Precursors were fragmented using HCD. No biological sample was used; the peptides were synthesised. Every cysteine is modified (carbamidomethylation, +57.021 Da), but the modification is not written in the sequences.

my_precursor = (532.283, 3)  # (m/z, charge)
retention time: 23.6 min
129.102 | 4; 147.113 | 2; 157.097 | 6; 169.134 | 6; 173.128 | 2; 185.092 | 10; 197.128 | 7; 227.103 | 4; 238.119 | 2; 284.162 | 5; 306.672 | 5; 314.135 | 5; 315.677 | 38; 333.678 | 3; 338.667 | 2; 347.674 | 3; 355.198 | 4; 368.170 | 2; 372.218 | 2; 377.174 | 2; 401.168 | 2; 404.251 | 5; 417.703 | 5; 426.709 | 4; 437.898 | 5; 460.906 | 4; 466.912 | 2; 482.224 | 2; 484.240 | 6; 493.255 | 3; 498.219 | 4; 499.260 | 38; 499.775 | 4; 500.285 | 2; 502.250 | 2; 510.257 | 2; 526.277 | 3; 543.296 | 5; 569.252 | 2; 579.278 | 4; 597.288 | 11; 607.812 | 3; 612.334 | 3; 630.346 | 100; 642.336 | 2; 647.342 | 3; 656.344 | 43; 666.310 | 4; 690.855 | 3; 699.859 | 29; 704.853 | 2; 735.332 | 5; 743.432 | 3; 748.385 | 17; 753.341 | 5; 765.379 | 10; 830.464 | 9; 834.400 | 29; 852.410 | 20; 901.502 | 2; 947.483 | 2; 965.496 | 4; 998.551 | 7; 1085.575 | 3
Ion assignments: 147.11 y1, 404.25 y3, 630.35 y5, 315.68 y5 2+, 743.43 y6, 372.22 y6 2+, 830.46 y7, 901.50 y8, 998.55 y9, 499.78 y9 2+, 1085.58 y10, 543.30 y10 2+, 607.81 y11 2+, 656.34 y12 2+, 437.90 y12 3+, 699.86 y13 2+, 466.91 y13 3+, 748.39 y14 2+, 499.26 y14 3+, 197.13 b2, 284.16 b3, 510.26 b5, 597.29 b6, 765.38 b8, 852.41 b9, 965.50 b10, 129.10 y1-H2O, 612.33 y5-H2O, 306.67 y5-H2O 2+, 647.34 y12-H2O 2+, 690.86 y13-H2O 2+, 579.28 b6-H2O, 834.40 b9-H2O, 947.48 b10-H2O, 169.13 a2, 526.28 parent-H2O 3+, 157.10 int. PS-CO, 185.09 int. PS, 227.10 int. PE, 314.14 int. SPE, 355.20 int. PEK, 401.17 int. SPES, 482.22 int. PESPA, 484.24 int. PEKE, 498.22 int. PSPES
Call: VPSPESPASIPEKEK
Chance of being right: 99%
Close rivals: nothing close
Modifications: none
Explained intensity: 89%
Neutral mass: 1593.827 Da